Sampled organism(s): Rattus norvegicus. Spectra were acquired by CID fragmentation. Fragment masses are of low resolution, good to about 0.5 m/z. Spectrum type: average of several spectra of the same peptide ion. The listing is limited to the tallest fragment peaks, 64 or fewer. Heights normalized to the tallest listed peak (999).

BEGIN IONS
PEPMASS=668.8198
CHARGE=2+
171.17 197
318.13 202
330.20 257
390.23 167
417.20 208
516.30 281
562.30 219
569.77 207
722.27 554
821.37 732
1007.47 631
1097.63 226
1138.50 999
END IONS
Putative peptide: VVMWVC[Carbamidomethyl]NLC[Carbamidomethyl]R (confidence 0.99)
Chemical formula: C57H93N17O14S3; Explained intensity: 88%; Bonds covered: 5 of 9; From protein: Regulating synaptic membrane exocytosis protein 1 (Rims1, Q9JIR4); Location: 180-189
Annotated peaks:
ion	m/z
y8+	1138.50
y6+	821.37
y7+	1007.47
y5+	722.27
b4+	516.30
b3+	330.20
y4+	562.30
y8++	569.77
y2-NH3+	318.13
a2+	171.17